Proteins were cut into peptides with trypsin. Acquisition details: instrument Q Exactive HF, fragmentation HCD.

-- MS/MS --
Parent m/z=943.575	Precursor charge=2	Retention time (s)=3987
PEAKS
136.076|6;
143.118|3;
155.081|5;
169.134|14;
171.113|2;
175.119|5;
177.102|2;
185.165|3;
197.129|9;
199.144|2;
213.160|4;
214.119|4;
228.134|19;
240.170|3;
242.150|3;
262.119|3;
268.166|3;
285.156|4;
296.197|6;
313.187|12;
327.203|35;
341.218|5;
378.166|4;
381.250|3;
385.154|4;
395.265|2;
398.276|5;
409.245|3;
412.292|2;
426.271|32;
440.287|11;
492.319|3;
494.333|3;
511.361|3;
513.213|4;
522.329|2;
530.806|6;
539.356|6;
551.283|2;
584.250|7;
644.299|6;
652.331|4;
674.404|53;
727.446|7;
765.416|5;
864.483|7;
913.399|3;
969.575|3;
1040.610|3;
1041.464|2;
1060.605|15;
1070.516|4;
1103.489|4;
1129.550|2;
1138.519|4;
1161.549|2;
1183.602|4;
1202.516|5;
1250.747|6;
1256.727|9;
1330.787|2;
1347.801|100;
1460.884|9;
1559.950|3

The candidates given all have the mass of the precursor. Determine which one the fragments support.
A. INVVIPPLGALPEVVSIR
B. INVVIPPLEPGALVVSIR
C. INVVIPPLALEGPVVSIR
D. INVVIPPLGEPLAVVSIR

INVVIPPLALEGPVVSIR, option C. How many b and y ions match? 11 for A, 11 for B, 13 for C and 11 for D.

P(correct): 99%
Interpreted peaks: 175.119 y1, 727.446 y7, 969.575 y9, 1040.610 y10, 1250.747 y12, 1347.801 y13, 674.404 y13++, 1460.884 y14, 1559.950 y15, 228.134 b2, 327.203 b3, 426.271 b4, 539.356 b5, 409.245 b4-NH3, 522.329 b5-NH3, 398.276 a4, 511.361 a5, 155.081 int. GP, 169.134 int. PV-CO, 185.165 int. VI-CO, 197.129 int. PV, 199.144 int. VV, 213.160 int. VI, 214.119 int. NV, 296.197 int. PVV, 313.187 int. NVV, 395.265 int. PLAL, 492.319 int. PPLAL